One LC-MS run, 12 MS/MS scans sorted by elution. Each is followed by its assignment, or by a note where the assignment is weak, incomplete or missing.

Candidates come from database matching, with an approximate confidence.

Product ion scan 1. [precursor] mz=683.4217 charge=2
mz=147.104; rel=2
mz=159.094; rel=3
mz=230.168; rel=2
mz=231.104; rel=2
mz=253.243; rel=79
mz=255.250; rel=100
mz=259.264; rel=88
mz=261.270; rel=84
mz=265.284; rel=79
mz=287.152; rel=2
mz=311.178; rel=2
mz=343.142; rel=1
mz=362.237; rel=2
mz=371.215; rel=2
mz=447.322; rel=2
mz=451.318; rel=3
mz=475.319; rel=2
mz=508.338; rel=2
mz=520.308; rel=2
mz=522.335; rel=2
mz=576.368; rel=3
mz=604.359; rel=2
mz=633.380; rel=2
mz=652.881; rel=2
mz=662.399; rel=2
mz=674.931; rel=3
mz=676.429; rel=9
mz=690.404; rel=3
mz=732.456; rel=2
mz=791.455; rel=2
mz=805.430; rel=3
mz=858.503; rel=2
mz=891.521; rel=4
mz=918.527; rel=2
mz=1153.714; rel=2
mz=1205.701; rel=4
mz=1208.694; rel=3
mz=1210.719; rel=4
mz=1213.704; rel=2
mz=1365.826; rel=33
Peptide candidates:
#1 (+304.21)-GITNPAGK(+304.21) (85%)
Precursor error: +1.1 ppm
Peak annotations:
mz=147.104; rel=2; id=?
mz=159.094; rel=3; id=?
mz=230.168; rel=2; id=?
mz=231.104; rel=2; id=?
mz=253.243; rel=79; id=?
mz=255.250; rel=100; id=?
mz=259.264; rel=88; id=?
mz=261.270; rel=84; id=?
mz=265.284; rel=79; id=?
mz=287.152; rel=2; id=?
mz=311.178; rel=2; id=?
mz=343.142; rel=1; id=?
mz=362.237; rel=2; id=b1
mz=371.215; rel=2; id=?
mz=447.322; rel=2; id=a2
mz=451.318; rel=3; id=y1
mz=475.319; rel=2; id=b2
mz=508.338; rel=2; id=y2
mz=520.308; rel=2; id=?
mz=522.335; rel=2; id=?
mz=576.368; rel=3; id=b3
mz=604.359; rel=2; id=?
mz=633.380; rel=2; id=?
mz=652.881; rel=2; id=?
mz=662.399; rel=2; id=?
mz=674.931; rel=3; id=?
mz=676.429; rel=9; id=y4
mz=690.404; rel=3; id=b4
mz=732.456; rel=2; id=?
mz=791.455; rel=2; id=?
mz=805.430; rel=3; id=?
mz=858.503; rel=2; id=b6
mz=891.521; rel=4; id=y6
mz=918.527; rel=2; id=?
mz=1153.714; rel=2; id=?
mz=1205.701; rel=4; id=?
mz=1208.694; rel=3; id=?
mz=1210.719; rel=4; id=?
mz=1213.704; rel=2; id=?
mz=1365.826; rel=33; id=prec

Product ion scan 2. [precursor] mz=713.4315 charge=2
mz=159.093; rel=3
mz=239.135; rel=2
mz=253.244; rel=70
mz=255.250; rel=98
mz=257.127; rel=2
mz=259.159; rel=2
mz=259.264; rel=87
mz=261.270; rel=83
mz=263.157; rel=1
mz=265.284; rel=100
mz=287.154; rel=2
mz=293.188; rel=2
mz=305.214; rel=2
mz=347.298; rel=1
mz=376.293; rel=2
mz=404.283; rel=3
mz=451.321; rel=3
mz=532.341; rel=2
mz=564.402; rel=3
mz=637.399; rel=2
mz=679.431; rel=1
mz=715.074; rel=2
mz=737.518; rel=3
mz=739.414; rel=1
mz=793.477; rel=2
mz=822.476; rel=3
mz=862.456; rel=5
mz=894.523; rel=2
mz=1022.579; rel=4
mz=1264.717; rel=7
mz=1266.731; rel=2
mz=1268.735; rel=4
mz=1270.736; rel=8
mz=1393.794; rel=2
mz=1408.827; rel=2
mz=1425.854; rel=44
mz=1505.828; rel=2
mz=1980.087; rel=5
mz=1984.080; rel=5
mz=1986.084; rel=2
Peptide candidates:
#1 (+304.21)-VQTNDLK(+304.21) (90%)
Precursor error: +0.0 ppm
Peak annotations:
mz=159.093; rel=3; id=?
mz=239.135; rel=2; id=?
mz=253.244; rel=70; id=?
mz=255.250; rel=98; id=?
mz=257.127; rel=2; id=?
mz=259.159; rel=2; id=?
mz=259.264; rel=87; id=?
mz=261.270; rel=83; id=?
mz=263.157; rel=1; id=?
mz=265.284; rel=100; id=?
mz=287.154; rel=2; id=?
mz=293.188; rel=2; id=?
mz=305.214; rel=2; id=whole tag
mz=347.298; rel=1; id=?
mz=376.293; rel=2; id=?
mz=404.283; rel=3; id=b1
mz=451.321; rel=3; id=y1
mz=532.341; rel=2; id=b2
mz=564.402; rel=3; id=y2
mz=637.399; rel=2; id=?
mz=679.431; rel=1; id=y3
mz=715.074; rel=2; id=?
mz=737.518; rel=3; id=?
mz=739.414; rel=1; id=?
mz=793.477; rel=2; id=y4
mz=822.476; rel=3; id=?
mz=862.456; rel=5; id=b5
mz=894.523; rel=2; id=y5
mz=1022.579; rel=4; id=y6
mz=1264.717; rel=7; id=?
mz=1266.731; rel=2; id=?
mz=1268.735; rel=4; id=?
mz=1270.736; rel=8; id=?
mz=1393.794; rel=2; id=?
mz=1408.827; rel=2; id=?
mz=1425.854; rel=44; id=prec
mz=1505.828; rel=2; id=?
mz=1980.087; rel=5; id=?
mz=1984.080; rel=5; id=?
mz=1986.084; rel=2; id=?

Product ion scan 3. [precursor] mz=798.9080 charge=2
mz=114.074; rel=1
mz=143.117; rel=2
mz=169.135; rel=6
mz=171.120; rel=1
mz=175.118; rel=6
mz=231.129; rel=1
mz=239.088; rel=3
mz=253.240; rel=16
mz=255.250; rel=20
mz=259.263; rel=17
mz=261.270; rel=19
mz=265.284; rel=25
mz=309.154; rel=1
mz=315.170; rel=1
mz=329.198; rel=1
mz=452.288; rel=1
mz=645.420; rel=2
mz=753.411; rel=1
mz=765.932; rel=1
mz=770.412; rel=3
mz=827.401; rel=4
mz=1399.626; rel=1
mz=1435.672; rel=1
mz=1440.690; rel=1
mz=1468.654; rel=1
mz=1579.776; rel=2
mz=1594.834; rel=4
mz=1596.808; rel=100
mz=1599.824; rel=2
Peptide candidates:
#1 (+304.21)-FC(+57.02)SQPVAVNDR (70%)
Peak annotations:
mz=114.074; rel=1; id=?
mz=143.117; rel=2; id=?
mz=169.135; rel=6; id=?
mz=171.120; rel=1; id=?
mz=175.118; rel=6; id=y1
mz=231.129; rel=1; id=?
mz=239.088; rel=3; id=?
mz=253.240; rel=16; id=?
mz=255.250; rel=20; id=?
mz=259.263; rel=17; id=?
mz=261.270; rel=19; id=?
mz=265.284; rel=25; id=?
mz=309.154; rel=1; id=?
mz=315.170; rel=1; id=?
mz=329.198; rel=1; id=?
mz=452.288; rel=1; id=b1
mz=645.420; rel=2; id=?
mz=753.411; rel=1; id=?
mz=765.932; rel=1; id=?
mz=770.412; rel=3; id=y7
mz=827.401; rel=4; id=b4
mz=1399.626; rel=1; id=?
mz=1435.672; rel=1; id=?
mz=1440.690; rel=1; id=?
mz=1468.654; rel=1; id=?
mz=1579.776; rel=2; id=?
mz=1594.834; rel=4; id=?
mz=1596.808; rel=100; id=prec
mz=1599.824; rel=2; id=?

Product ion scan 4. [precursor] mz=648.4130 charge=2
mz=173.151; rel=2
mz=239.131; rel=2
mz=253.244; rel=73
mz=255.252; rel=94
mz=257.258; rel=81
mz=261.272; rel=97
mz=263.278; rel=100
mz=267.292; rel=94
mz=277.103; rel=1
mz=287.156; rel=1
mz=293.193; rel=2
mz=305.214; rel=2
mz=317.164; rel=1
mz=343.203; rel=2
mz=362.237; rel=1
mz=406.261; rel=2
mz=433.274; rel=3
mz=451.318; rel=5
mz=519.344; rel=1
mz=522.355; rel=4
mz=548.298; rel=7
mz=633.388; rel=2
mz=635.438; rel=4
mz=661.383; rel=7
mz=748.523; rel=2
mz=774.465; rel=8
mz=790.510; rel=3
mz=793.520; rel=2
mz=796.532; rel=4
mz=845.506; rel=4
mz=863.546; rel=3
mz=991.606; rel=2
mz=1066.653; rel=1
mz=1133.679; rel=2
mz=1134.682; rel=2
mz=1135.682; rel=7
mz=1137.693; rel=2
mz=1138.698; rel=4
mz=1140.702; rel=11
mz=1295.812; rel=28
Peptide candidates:
#1 (+304.21)-GADILAK(+304.21) (90%)
Precursor error: +0.7 ppm
Peak annotations:
mz=173.151; rel=2; id=?
mz=239.131; rel=2; id=?
mz=253.244; rel=73; id=?
mz=255.252; rel=94; id=?
mz=257.258; rel=81; id=?
mz=261.272; rel=97; id=?
mz=263.278; rel=100; id=?
mz=267.292; rel=94; id=?
mz=277.103; rel=1; id=?
mz=287.156; rel=1; id=?
mz=293.193; rel=2; id=?
mz=305.214; rel=2; id=whole tag
mz=317.164; rel=1; id=?
mz=343.203; rel=2; id=?
mz=362.237; rel=1; id=b1
mz=406.261; rel=2; id=?
mz=433.274; rel=3; id=b2
mz=451.318; rel=5; id=y1
mz=519.344; rel=1; id=?
mz=522.355; rel=4; id=y2
mz=548.298; rel=7; id=b3
mz=633.388; rel=2; id=a4
mz=635.438; rel=4; id=y3
mz=661.383; rel=7; id=b4
mz=748.523; rel=2; id=y4
mz=774.465; rel=8; id=b5
mz=790.510; rel=3; id=?
mz=793.520; rel=2; id=?
mz=796.532; rel=4; id=?
mz=845.506; rel=4; id=b6
mz=863.546; rel=3; id=y5
mz=991.606; rel=2; id=?
mz=1066.653; rel=1; id=?
mz=1133.679; rel=2; id=?
mz=1134.682; rel=2; id=?
mz=1135.682; rel=7; id=?
mz=1137.693; rel=2; id=?
mz=1138.698; rel=4; id=?
mz=1140.702; rel=11; id=?
mz=1295.812; rel=28; id=prec

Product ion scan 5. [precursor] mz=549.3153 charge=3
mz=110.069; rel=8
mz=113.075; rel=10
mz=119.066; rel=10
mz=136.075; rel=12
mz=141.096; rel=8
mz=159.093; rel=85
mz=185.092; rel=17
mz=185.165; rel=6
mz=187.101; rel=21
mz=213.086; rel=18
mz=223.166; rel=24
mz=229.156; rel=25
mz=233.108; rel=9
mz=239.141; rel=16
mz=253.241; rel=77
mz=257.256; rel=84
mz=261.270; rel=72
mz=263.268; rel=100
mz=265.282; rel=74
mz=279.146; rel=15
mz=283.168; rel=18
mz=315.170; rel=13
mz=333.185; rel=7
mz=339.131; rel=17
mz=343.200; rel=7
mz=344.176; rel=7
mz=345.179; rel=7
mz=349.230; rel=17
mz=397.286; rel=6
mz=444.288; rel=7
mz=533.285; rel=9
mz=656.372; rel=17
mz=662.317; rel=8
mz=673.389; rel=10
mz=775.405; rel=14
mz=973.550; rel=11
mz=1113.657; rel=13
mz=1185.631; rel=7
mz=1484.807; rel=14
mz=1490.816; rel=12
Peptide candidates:
#1 (+304.21)-RPDVVLETAWR (80%)
Peak annotations:
mz=110.069; rel=8; id=?
mz=113.075; rel=10; id=?
mz=119.066; rel=10; id=?
mz=136.075; rel=12; id=?
mz=141.096; rel=8; id=?
mz=159.093; rel=85; id=immonium W
mz=185.092; rel=17; id=?
mz=185.165; rel=6; id=?
mz=187.101; rel=21; id=?
mz=213.086; rel=18; id=?
mz=223.166; rel=24; id=?
mz=229.156; rel=25; id=?
mz=233.108; rel=9; id=?
mz=239.141; rel=16; id=?
mz=253.241; rel=77; id=?
mz=257.256; rel=84; id=?
mz=261.270; rel=72; id=?
mz=263.268; rel=100; id=?
mz=265.282; rel=74; id=?
mz=279.146; rel=15; id=?
mz=283.168; rel=18; id=?
mz=315.170; rel=13; id=?
mz=333.185; rel=7; id=?
mz=339.131; rel=17; id=?
mz=343.200; rel=7; id=?
mz=344.176; rel=7; id=y2-NH3
mz=345.179; rel=7; id=?
mz=349.230; rel=17; id=?
mz=397.286; rel=6; id=?
mz=444.288; rel=7; id=?
mz=533.285; rel=9; id=y4
mz=656.372; rel=17; id=b3-NH3
mz=662.317; rel=8; id=y5
mz=673.389; rel=10; id=b3
mz=775.405; rel=14; id=y6
mz=973.550; rel=11; id=y8
mz=1113.657; rel=13; id=b7
mz=1185.631; rel=7; id=y10
mz=1484.807; rel=14; id=?
mz=1490.816; rel=12; id=?

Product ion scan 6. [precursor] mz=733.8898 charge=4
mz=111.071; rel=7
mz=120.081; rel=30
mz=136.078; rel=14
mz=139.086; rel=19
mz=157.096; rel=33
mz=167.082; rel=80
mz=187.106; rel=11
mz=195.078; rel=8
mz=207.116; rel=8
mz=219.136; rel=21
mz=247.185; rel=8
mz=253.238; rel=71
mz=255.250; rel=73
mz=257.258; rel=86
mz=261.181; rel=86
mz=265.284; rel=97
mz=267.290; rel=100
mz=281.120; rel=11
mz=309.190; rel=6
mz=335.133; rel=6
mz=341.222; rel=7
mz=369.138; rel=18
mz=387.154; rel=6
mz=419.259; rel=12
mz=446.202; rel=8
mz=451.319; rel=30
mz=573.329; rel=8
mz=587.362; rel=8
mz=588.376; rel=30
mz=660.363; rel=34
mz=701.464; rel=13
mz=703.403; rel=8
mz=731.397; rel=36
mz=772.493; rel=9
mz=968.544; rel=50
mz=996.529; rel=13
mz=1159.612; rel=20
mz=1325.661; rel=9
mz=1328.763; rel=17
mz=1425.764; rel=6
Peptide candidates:
#1 (+304.21)-GGPGSAVS(-18.01)PYPSFNPSSDVAALHK(+304.21) (25%)
#2 (+304.21)-GGPGSAVSPYPS(-18.01)FNPSSDVAALHK(+304.21) (10%)
Peak annotations for the first candidate:
mz=111.071; rel=7; id=?
mz=120.081; rel=30; id=immonium F
mz=136.078; rel=14; id=immonium Y
mz=139.086; rel=19; id=?
mz=157.096; rel=33; id=?
mz=167.082; rel=80; id=?
mz=187.106; rel=11; id=?
mz=195.078; rel=8; id=?
mz=207.116; rel=8; id=?
mz=219.136; rel=21; id=?
mz=247.185; rel=8; id=?
mz=253.238; rel=71; id=?
mz=255.250; rel=73; id=?
mz=257.258; rel=86; id=?
mz=261.181; rel=86; id=?
mz=265.284; rel=97; id=?
mz=267.290; rel=100; id=?
mz=281.120; rel=11; id=?
mz=309.190; rel=6; id=?
mz=335.133; rel=6; id=?
mz=341.222; rel=7; id=?
mz=369.138; rel=18; id=?
mz=387.154; rel=6; id=?
mz=419.259; rel=12; id=b2
mz=446.202; rel=8; id=int. PSFN
mz=451.319; rel=30; id=y1
mz=573.329; rel=8; id=b4
mz=587.362; rel=8; id=?
mz=588.376; rel=30; id=y2
mz=660.363; rel=34; id=b5
mz=701.464; rel=13; id=y3
mz=703.403; rel=8; id=a6
mz=731.397; rel=36; id=b6
mz=772.493; rel=9; id=y4
mz=968.544; rel=50; id=a9
mz=996.529; rel=13; id=b9
mz=1159.612; rel=20; id=b10
mz=1325.661; rel=9; id=b12-H2O
mz=1328.763; rel=17; id=y10
mz=1425.764; rel=6; id=y11-NH3

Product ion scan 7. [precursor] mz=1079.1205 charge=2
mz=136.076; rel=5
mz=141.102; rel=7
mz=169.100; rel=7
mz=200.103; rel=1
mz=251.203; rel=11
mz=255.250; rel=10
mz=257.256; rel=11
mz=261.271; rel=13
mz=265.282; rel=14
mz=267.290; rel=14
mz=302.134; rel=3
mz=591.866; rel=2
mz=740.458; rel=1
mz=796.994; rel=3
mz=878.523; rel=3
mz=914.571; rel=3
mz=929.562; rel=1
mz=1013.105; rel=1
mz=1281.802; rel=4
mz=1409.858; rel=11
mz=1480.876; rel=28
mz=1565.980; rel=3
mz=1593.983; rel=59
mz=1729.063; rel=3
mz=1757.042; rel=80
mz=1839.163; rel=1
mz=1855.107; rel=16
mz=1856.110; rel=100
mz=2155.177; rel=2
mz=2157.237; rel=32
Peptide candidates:
#1 (+304.21)-K(+304.21)GSITSVQAIYVPAD (90%)
Precursor error: -3.4 ppm
Peak annotations:
mz=136.076; rel=5; id=immonium Y
mz=141.102; rel=7; id=?
mz=169.100; rel=7; id=?
mz=200.103; rel=1; id=int. QA
mz=251.203; rel=11; id=?
mz=255.250; rel=10; id=?
mz=257.256; rel=11; id=?
mz=261.271; rel=13; id=?
mz=265.282; rel=14; id=?
mz=267.290; rel=14; id=?
mz=302.134; rel=3; id=y3
mz=591.866; rel=2; id=?
mz=740.458; rel=1; id=?
mz=796.994; rel=3; id=?
mz=878.523; rel=3; id=?
mz=914.571; rel=3; id=?
mz=929.562; rel=1; id=?
mz=1013.105; rel=1; id=?
mz=1281.802; rel=4; id=b7
mz=1409.858; rel=11; id=b8
mz=1480.876; rel=28; id=?
mz=1565.980; rel=3; id=a10
mz=1593.983; rel=59; id=b10
mz=1729.063; rel=3; id=?
mz=1757.042; rel=80; id=b11
mz=1839.163; rel=1; id=?
mz=1855.107; rel=16; id=?
mz=1856.110; rel=100; id=b12
mz=2155.177; rel=2; id=?
mz=2157.237; rel=32; id=prec

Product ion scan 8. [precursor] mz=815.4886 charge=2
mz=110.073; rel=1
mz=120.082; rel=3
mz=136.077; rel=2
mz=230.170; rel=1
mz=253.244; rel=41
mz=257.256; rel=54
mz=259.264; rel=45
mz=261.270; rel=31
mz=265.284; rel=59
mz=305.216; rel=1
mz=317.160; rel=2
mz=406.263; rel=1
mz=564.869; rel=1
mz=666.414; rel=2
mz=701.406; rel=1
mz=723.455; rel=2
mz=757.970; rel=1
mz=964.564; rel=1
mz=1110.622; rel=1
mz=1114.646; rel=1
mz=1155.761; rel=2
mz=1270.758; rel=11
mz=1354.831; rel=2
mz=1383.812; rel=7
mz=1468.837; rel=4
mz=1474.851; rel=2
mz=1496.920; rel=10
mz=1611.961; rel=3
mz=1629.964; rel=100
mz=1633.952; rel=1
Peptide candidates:
#1 (+304.21)-TLFGK(+304.21)DLLD (80%)
Peak annotations:
mz=110.073; rel=1; id=?
mz=120.082; rel=3; id=immonium F
mz=136.077; rel=2; id=?
mz=230.170; rel=1; id=?
mz=253.244; rel=41; id=?
mz=257.256; rel=54; id=?
mz=259.264; rel=45; id=?
mz=261.270; rel=31; id=?
mz=265.284; rel=59; id=?
mz=305.216; rel=1; id=whole tag
mz=317.160; rel=2; id=?
mz=406.263; rel=1; id=b1
mz=564.869; rel=1; id=?
mz=666.414; rel=2; id=b3
mz=701.406; rel=1; id=?
mz=723.455; rel=2; id=?
mz=757.970; rel=1; id=?
mz=964.564; rel=1; id=y6
mz=1110.622; rel=1; id=?
mz=1114.646; rel=1; id=?
mz=1155.761; rel=2; id=b5
mz=1270.758; rel=11; id=b6
mz=1354.831; rel=2; id=?
mz=1383.812; rel=7; id=?
mz=1468.837; rel=4; id=?
mz=1474.851; rel=2; id=?
mz=1496.920; rel=10; id=b8
mz=1611.961; rel=3; id=?
mz=1629.964; rel=100; id=prec
mz=1633.952; rel=1; id=?

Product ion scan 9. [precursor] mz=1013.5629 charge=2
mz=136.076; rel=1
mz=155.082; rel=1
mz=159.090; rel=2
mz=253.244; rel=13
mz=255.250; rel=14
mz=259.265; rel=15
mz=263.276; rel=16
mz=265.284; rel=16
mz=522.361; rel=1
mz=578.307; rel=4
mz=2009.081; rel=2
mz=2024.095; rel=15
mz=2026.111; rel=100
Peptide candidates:
#1 (+304.21)-SADPLSSWLQDAK(+304.21) (60%)
Peak annotations:
mz=136.076; rel=1; id=?
mz=155.082; rel=1; id=?
mz=159.090; rel=2; id=immonium W
mz=253.244; rel=13; id=?
mz=255.250; rel=14; id=?
mz=259.265; rel=15; id=?
mz=263.276; rel=16; id=?
mz=265.284; rel=16; id=?
mz=522.361; rel=1; id=y2
mz=578.307; rel=4; id=b3
mz=2009.081; rel=2; id=?
mz=2024.095; rel=15; id=?
mz=2026.111; rel=100; id=prec

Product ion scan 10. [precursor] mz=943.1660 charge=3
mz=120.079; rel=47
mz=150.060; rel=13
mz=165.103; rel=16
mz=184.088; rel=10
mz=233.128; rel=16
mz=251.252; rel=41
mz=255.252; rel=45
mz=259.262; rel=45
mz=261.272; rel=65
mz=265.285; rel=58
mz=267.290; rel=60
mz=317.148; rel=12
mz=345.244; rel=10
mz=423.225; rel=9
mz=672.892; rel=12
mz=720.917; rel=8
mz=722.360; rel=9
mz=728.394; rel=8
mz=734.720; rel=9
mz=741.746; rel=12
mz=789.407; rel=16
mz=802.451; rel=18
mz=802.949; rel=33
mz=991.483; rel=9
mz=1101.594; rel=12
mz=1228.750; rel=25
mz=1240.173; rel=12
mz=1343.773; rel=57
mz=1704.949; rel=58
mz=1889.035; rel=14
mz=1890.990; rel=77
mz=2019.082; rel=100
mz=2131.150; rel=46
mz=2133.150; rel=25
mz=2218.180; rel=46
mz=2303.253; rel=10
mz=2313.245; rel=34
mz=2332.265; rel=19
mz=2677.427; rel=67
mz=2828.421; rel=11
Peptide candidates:
#1 (+304.21)-AVTGYK(+304.21)DPYTGEQISLFQAM (99%)
Precursor error: +0.1 ppm
Peak annotations:
mz=120.079; rel=47; id=immonium F
mz=150.060; rel=13; id=y1
mz=165.103; rel=16; id=?
mz=184.088; rel=10; id=?
mz=233.128; rel=16; id=?
mz=251.252; rel=41; id=?
mz=255.252; rel=45; id=?
mz=259.262; rel=45; id=?
mz=261.272; rel=65; id=?
mz=265.285; rel=58; id=?
mz=267.290; rel=60; id=?
mz=317.148; rel=12; id=?
mz=345.244; rel=10; id=?
mz=423.225; rel=9; id=?
mz=672.892; rel=12; id=?
mz=720.917; rel=8; id=b8(2+)
mz=722.360; rel=9; id=?
mz=728.394; rel=8; id=?
mz=734.720; rel=9; id=?
mz=741.746; rel=12; id=?
mz=789.407; rel=16; id=?
mz=802.451; rel=18; id=b9(2+)
mz=802.949; rel=33; id=b9(2+)+i
mz=991.483; rel=9; id=?
mz=1101.594; rel=12; id=b15-NH3(2+)
mz=1228.750; rel=25; id=b6
mz=1240.173; rel=12; id=b17(2+)
mz=1343.773; rel=57; id=b7
mz=1704.949; rel=58; id=b10
mz=1889.035; rel=14; id=?
mz=1890.990; rel=77; id=b12
mz=2019.082; rel=100; id=b13
mz=2131.150; rel=46; id=?
mz=2133.150; rel=25; id=?
mz=2218.180; rel=46; id=?
mz=2303.253; rel=10; id=?
mz=2313.245; rel=34; id=?
mz=2332.265; rel=19; id=b16
mz=2677.427; rel=67; id=?
mz=2828.421; rel=11; id=?

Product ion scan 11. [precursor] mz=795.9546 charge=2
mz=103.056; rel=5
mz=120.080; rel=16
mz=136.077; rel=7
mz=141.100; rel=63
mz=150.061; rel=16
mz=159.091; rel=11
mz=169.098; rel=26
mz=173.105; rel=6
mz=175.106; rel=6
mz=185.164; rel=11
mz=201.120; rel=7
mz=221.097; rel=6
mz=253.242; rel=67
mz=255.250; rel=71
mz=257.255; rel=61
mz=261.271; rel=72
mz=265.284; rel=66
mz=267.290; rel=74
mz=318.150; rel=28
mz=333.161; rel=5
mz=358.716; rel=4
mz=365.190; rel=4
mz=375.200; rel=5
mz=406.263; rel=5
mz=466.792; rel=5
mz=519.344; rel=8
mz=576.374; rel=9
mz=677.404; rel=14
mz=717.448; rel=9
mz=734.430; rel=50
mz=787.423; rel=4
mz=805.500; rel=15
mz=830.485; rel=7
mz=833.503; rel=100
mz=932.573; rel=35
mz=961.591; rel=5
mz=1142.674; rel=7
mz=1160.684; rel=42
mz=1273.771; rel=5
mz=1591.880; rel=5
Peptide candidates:
#1 (+304.21)-TIGTGVVIDIPAM (99%)
Precursor error: -4.8 ppm
Peak annotations:
mz=103.056; rel=5; id=?
mz=120.080; rel=16; id=?
mz=136.077; rel=7; id=?
mz=141.100; rel=63; id=?
mz=150.061; rel=16; id=y1
mz=159.091; rel=11; id=?
mz=169.098; rel=26; id=?
mz=173.105; rel=6; id=?
mz=175.106; rel=6; id=?
mz=185.164; rel=11; id=?
mz=201.120; rel=7; id=?
mz=221.097; rel=6; id=y2
mz=253.242; rel=67; id=?
mz=255.250; rel=71; id=?
mz=257.255; rel=61; id=?
mz=261.271; rel=72; id=?
mz=265.284; rel=66; id=?
mz=267.290; rel=74; id=?
mz=318.150; rel=28; id=y3
mz=333.161; rel=5; id=?
mz=358.716; rel=4; id=?
mz=365.190; rel=4; id=?
mz=375.200; rel=5; id=?
mz=406.263; rel=5; id=b1
mz=466.792; rel=5; id=?
mz=519.344; rel=8; id=b2
mz=576.374; rel=9; id=b3
mz=677.404; rel=14; id=b4
mz=717.448; rel=9; id=?
mz=734.430; rel=50; id=b5
mz=787.423; rel=4; id=?
mz=805.500; rel=15; id=?
mz=830.485; rel=7; id=?
mz=833.503; rel=100; id=b6
mz=932.573; rel=35; id=b7
mz=961.591; rel=5; id=?
mz=1142.674; rel=7; id=b9-H2O
mz=1160.684; rel=42; id=b9
mz=1273.771; rel=5; id=b10
mz=1591.880; rel=5; id=?

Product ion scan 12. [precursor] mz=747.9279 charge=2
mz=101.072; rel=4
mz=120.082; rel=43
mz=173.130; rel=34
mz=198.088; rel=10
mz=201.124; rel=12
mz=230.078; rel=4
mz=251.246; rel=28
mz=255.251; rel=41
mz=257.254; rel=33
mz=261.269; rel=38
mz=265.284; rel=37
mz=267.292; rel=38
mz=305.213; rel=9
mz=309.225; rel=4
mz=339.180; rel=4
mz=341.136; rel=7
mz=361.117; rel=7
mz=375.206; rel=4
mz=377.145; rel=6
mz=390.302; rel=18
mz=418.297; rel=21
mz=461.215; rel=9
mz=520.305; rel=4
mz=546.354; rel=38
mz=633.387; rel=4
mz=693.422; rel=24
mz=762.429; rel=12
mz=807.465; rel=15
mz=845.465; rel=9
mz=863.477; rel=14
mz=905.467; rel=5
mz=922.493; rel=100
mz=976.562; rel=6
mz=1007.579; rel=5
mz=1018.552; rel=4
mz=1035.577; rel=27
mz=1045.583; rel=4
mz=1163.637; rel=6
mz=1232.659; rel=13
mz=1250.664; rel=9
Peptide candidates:
#1 (+304.21)-IQFNDLQSLL (99%)
Precursor error: -0.1 ppm
Peak annotations:
mz=101.072; rel=4; id=immonium Q
mz=120.082; rel=43; id=immonium F
mz=173.130; rel=34; id=?
mz=198.088; rel=10; id=?
mz=201.124; rel=12; id=int. SL
mz=230.078; rel=4; id=int. ND
mz=251.246; rel=28; id=?
mz=255.251; rel=41; id=?
mz=257.254; rel=33; id=?
mz=261.269; rel=38; id=?
mz=265.284; rel=37; id=?
mz=267.292; rel=38; id=?
mz=305.213; rel=9; id=whole tag
mz=309.225; rel=4; id=?
mz=339.180; rel=4; id=?
mz=341.136; rel=7; id=?
mz=361.117; rel=7; id=?
mz=375.206; rel=4; id=?
mz=377.145; rel=6; id=int. FND
mz=390.302; rel=18; id=a1
mz=418.297; rel=21; id=b1
mz=461.215; rel=9; id=?
mz=520.305; rel=4; id=?
mz=546.354; rel=38; id=b2
mz=633.387; rel=4; id=?
mz=693.422; rel=24; id=b3
mz=762.429; rel=12; id=?
mz=807.465; rel=15; id=b4
mz=845.465; rel=9; id=?
mz=863.477; rel=14; id=?
mz=905.467; rel=5; id=b5-NH3
mz=922.493; rel=100; id=b5
mz=976.562; rel=6; id=?
mz=1007.579; rel=5; id=a6
mz=1018.552; rel=4; id=b6-NH3
mz=1035.577; rel=27; id=b6
mz=1045.583; rel=4; id=?
mz=1163.637; rel=6; id=b7
mz=1232.659; rel=13; id=b8-H2O
mz=1250.664; rel=9; id=b8

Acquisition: The specimen is from Cricetulus griseus. Recorded for this sample: run type: fraction series; strain: CHO-K1 GS; material: cells; extract: tryptic peptides, high pH reversed-phase fraction; fraction: fraction 3. Protease for the digest: trypsin. The instrument was timsTOF Pro.